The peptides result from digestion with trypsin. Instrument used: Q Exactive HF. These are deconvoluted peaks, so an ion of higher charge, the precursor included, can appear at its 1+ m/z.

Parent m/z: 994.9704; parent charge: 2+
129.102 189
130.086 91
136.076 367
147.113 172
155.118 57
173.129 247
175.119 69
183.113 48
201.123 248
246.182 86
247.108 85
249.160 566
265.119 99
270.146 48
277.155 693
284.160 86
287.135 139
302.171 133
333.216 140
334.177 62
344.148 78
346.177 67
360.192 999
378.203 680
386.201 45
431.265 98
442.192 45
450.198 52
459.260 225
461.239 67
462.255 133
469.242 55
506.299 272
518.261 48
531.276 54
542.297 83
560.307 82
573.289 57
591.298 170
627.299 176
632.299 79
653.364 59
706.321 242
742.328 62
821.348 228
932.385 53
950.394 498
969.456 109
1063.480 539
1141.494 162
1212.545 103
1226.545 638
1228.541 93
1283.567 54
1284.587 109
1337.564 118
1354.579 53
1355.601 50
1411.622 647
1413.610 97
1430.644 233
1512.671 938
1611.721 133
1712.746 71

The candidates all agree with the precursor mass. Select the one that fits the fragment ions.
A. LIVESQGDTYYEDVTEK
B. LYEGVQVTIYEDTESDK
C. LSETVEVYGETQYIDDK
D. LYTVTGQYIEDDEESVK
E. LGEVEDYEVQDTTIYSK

Answer D: LYTVTGQYIEDDEESVK.

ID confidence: 0.99
Peak annotations: y1 at 147.113; y2 at 246.182; y3 at 333.216; y4 at 462.255; y5 at 591.298; y6 at 706.321; y7 at 821.348; y8 at 950.394; y9 at 1063.480; y10 at 1226.545; y12 at 1411.622; y13 at 1512.671; y14 at 1611.721; b2 at 277.155; b3 at 378.203; y1-H2O at 129.102; y1-NH3 at 130.086; y5-H2O at 573.289; y8-H2O at 932.385; y11-NH3 at 1337.564; b3-H2O at 360.192; b4-H2O at 459.260; b5-H2O at 560.307; a2 at 249.160; internal-TV-CO at 173.129; internal-TV-H2O at 183.113; internal-TV at 201.123; internal-YT-H2O at 247.108; internal-YT at 265.119; internal-TVT-H2O at 284.160; internal-TGQ at 287.135; internal-TVT at 302.171; internal-VTGQ at 386.201; internal-TGQY at 450.198; imm(Y) at 136.076